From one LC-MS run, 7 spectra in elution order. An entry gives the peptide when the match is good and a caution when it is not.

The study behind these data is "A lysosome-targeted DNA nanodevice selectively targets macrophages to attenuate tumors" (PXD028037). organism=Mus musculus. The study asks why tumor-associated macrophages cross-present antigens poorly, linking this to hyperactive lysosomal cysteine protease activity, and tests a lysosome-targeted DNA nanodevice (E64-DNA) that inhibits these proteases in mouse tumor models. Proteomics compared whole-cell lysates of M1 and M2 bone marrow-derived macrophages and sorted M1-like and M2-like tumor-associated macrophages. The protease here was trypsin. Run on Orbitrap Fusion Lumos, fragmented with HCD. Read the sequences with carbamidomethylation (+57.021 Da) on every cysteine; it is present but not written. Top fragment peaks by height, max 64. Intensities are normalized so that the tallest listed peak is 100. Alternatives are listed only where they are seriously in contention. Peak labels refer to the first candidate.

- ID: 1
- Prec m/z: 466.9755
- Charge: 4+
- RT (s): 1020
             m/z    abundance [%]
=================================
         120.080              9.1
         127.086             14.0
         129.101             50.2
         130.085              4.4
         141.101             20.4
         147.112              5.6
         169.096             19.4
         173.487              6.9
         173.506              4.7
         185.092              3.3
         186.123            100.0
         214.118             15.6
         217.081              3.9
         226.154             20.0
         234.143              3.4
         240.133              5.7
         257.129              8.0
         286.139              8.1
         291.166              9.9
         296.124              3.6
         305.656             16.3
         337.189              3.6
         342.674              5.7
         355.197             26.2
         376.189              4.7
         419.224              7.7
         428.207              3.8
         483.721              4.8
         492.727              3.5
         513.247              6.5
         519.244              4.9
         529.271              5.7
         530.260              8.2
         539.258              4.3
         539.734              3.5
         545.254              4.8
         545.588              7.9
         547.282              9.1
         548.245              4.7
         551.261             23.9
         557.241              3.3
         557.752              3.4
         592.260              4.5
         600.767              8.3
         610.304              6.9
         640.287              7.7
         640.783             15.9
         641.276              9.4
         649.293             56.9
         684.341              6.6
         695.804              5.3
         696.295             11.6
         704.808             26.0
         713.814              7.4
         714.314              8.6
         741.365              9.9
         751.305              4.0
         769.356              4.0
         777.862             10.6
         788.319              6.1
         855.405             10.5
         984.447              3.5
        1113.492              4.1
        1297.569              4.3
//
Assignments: y(1) +K = 147.11; y(2) +S = 234.14; y(3) +G = 291.17; y(4) +Q = 419.22; y(5) +Q = 547.28; y(6) +H = 684.34; y(6)++ = 342.67; y(7) +G = 741.37; y(8) +N = 855.41; y(8)++ = 428.21; y(9) +E = 984.45; y(9)++ = 492.73; y(10) +E = 1113.49; y(10)++ = 557.24; y(11)++ +S = 600.77; y(12) +P = 1297.57; y(12)++ = 649.29; y(13)++ +E = 713.81; y(14)++ +K = 777.86; y(15)+++ +P = 551.26; b(2) +NV = 214.12; y(1)-H2O = 129.10; y(1)-NH3 = 130.09; y(5)-H2O = 529.27; y(5)-NH3 = 530.26; y(9)-H2O++ = 483.72; y(10)-H2O++ = 548.25; y(11)-NH3++ = 592.26; y(12)-H2O++ = 640.29; y(12)-NH3++ = 640.78; y(13)-H2O++ = 704.81; y(14)-NH3++ = 769.36; a(2) = 186.12; internal-PS = 185.09; internal-SE = 217.08; internal-PK = 226.15; internal-PKE-H2O = 337.19; internal-PKE = 355.20; y(13)++ M+1 = 714.31
Likeliest peptide: NVPKEPSEENGHQQGSK
Confidence: 99%

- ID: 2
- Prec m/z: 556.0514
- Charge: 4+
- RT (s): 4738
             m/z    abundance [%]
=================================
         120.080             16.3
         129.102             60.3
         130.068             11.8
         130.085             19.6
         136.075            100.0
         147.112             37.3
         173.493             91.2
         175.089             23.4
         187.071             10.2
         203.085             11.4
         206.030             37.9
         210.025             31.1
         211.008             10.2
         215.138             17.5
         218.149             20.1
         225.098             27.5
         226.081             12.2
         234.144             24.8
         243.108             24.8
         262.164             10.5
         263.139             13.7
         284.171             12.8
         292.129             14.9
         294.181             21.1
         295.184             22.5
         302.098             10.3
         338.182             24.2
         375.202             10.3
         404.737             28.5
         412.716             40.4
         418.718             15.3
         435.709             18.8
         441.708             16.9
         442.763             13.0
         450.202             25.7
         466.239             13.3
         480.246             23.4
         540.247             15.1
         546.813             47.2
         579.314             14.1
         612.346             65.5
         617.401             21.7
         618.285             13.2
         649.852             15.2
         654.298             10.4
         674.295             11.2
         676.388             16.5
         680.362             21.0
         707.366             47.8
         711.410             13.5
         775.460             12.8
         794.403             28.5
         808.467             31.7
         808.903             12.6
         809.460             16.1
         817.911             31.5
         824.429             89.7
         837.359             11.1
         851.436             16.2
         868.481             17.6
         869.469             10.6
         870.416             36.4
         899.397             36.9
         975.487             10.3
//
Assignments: y(1) +K = 147.11; y(2) +H = 284.17; y(5) +SQL = 612.35; y(6) +V = 711.41; y(7) +P = 808.47; y(7)++ = 404.74; b(8)++ = 442.76; b(12)++ = 649.85; b(13)++ +D = 707.37; y(1)-H2O = 129.10; y(1)-NH3 = 130.09
Likeliest peptide: KVDKQTALLDADDPVSQLHK
Confidence: 90%

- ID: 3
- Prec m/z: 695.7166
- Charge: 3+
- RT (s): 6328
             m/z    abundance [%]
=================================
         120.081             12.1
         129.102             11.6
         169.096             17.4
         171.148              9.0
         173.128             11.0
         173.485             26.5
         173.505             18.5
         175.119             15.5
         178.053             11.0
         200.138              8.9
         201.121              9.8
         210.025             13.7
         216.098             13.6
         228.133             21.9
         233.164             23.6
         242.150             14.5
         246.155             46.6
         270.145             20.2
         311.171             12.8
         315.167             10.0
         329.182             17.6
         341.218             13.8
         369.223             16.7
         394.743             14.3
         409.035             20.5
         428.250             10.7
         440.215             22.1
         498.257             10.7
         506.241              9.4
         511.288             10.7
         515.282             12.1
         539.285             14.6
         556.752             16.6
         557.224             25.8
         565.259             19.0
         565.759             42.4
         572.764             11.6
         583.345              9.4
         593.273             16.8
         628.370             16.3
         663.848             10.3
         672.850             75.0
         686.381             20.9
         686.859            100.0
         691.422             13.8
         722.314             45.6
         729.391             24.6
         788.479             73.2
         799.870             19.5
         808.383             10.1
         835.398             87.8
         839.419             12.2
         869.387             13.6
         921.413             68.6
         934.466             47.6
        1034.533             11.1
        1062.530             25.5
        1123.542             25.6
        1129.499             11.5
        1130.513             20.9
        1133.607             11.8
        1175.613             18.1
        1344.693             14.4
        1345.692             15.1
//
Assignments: y(1) +R = 175.12; y(3) +PP = 369.22; y(6) +PPK = 691.42; y(7) +P = 788.48; y(7)++ = 394.74; y(13) = 1344.69; y(13)++ = 672.85; y(14)++ +I = 729.39; b(2) +LS = 201.12; b(5) +SLN = 515.28; b(6) +I = 628.37; y(13)-H2O++ = 663.85; b(3)-H2O = 270.15; b(5)-NH3 = 498.26; a(2) = 173.13; internal-SGA = 216.10; internal-SLN = 315.17; internal-LNI = 341.22; internal-SLNI = 428.25; internal-PDSGAE = 557.22; y(13) M+1 = 1345.69
Likeliest peptide: LSSLNIIPDSGAEPPPKPPR
Confidence: 90%

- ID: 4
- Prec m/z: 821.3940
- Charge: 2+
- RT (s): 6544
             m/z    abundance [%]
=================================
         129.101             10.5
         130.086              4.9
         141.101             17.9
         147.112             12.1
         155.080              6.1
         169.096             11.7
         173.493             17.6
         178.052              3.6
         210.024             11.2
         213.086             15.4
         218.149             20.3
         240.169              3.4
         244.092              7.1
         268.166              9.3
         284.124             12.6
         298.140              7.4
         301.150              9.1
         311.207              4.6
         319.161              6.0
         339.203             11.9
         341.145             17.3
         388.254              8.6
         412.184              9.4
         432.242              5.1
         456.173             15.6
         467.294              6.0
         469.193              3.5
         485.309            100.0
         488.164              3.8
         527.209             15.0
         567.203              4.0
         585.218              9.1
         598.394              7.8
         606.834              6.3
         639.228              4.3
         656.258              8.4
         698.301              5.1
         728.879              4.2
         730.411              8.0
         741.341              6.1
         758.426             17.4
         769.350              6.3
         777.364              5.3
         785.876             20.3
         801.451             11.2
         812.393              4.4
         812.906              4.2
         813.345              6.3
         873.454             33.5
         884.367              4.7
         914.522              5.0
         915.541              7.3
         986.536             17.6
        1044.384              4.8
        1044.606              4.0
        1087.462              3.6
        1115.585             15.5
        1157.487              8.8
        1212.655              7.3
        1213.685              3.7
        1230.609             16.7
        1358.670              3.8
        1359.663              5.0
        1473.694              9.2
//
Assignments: y(6) = 758.43; y(8) +MP = 986.54; b(3) +DGA = 244.09; b(4) +P = 341.15; b(7) +SPM = 656.26; b(9) +MP = 884.37; parent-H2O++ = 812.39
Likeliest peptide: DGAPSPMMPNEARLR
Confidence: 45%
Runners-up: anything else, probability 55%

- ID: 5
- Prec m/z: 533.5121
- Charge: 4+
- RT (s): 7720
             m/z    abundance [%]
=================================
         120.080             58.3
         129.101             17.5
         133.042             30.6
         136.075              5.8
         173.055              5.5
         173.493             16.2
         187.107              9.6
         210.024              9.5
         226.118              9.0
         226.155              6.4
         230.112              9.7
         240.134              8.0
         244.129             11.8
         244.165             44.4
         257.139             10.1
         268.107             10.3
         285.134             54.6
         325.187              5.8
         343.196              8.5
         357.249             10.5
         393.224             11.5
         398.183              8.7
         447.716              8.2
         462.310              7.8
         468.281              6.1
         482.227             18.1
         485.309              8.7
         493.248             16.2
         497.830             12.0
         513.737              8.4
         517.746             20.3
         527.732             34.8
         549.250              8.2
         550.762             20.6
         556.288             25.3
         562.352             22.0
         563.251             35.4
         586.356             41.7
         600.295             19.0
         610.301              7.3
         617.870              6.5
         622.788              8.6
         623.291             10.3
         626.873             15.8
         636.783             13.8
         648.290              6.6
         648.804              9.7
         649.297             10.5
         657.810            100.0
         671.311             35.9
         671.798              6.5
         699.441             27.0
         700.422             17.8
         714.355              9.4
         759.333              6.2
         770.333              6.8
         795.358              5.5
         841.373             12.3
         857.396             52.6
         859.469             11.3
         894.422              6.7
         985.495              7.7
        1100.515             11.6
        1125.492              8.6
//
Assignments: y(2) +PK = 244.17; y(3) +L = 357.25; y(4) +Q = 485.31; y(5) +T = 586.36; y(6) +L = 699.44; y(7) +C = 859.47; b(2) +FH = 285.13; b(5) +PEH = 648.29; b(6) +F = 795.36; b(6)++ = 398.18; b(7) +V = 894.42; b(7)++ = 447.72; b(8)++ +C = 527.73; b(9) +A = 1125.49; b(9)++ = 563.25; b(10)++ +F = 636.78; y(1)-H2O = 129.10; y(2)-H2O = 226.16; y(4)-NH3 = 468.28; y(10)-H2O++ = 610.30; a(2) = 257.14; internal-LTQ-H2O = 325.19; internal-LTQ = 343.20; internal-PEHFVC = 770.33; imm. F = 120.08; imm. C(cam) = 133.04
Likeliest peptide: FHPEHFVCAFCLTQLPK
Confidence: 99%

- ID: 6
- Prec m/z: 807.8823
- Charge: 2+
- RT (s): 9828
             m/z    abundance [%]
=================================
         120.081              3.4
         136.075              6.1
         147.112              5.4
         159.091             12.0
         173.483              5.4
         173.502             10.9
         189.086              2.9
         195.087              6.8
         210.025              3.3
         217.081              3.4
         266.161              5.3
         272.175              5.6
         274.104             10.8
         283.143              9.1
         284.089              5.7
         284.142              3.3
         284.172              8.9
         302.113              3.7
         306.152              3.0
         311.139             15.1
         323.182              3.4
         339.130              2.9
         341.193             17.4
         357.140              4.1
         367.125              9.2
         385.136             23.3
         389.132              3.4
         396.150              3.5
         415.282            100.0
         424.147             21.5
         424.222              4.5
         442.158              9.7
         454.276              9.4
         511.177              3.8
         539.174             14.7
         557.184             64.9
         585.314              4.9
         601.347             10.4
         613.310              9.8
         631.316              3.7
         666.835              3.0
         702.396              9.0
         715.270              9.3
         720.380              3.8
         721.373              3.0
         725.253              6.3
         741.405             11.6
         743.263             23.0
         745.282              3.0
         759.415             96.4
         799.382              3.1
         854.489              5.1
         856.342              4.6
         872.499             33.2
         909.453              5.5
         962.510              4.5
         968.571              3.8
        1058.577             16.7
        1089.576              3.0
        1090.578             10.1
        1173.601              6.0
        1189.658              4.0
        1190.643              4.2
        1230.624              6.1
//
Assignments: y(1) +K = 147.11; y(2) +H = 284.17; y(3) +G = 341.19; y(4) +L = 454.28; y(5) +F = 601.35; y(6) +T = 702.40; y(7) +G = 759.42; y(8) +I = 872.50; y(9) +W = 1058.58; y(10) +D = 1173.60; y(11) +G = 1230.62; b(3) +[Gln->pyro-Glu]-QGD = 284.09; b(4) +T = 385.14; b(5) +G = 442.16; b(6) +D = 557.18; b(7) +W = 743.26; b(8) +I = 856.34; y(2)-H2O = 266.16; y(3)-H2O = 323.18; y(7)-H2O = 741.41; y(8)-H2O = 854.49; b(4)-H2O = 367.13; b(5)-H2O = 424.15; b(6)-H2O = 539.17; b(7)-H2O = 725.25; a(4) = 357.14; a(7) = 715.27; internal-DT-CO = 189.09; internal-GH = 195.09; internal-DT = 217.08; internal-GDT = 274.10; internal-DW = 302.11; internal-DTGD = 389.13; imm. F = 120.08; imm. W = 159.09
Likeliest peptide: [Gln->pyro-Glu]-QGDTGDWIGTFLGHK
Confidence: 99%

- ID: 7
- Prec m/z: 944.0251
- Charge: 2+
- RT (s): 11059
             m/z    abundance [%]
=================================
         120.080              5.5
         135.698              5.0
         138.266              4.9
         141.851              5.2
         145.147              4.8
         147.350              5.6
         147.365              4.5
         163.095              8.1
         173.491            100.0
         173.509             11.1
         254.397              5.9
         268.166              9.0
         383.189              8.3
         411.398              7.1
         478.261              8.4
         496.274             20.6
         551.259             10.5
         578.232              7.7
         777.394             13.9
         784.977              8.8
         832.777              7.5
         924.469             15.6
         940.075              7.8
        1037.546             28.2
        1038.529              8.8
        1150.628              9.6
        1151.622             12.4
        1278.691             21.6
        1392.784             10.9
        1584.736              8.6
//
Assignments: y(7) = 777.39; y(8) +F = 924.47; y(9) +L = 1037.55; y(10) +I = 1150.63; y(11) +Q = 1278.69; b(4) = 383.19; b(5) +L = 496.27; b(5)-H2O = 478.26; internal-GPL = 268.17; imm. F = 120.08; y(10) M+1 = 1151.62
Likeliest peptide: IDGPLLQILFMNNAISK
Confidence: 90%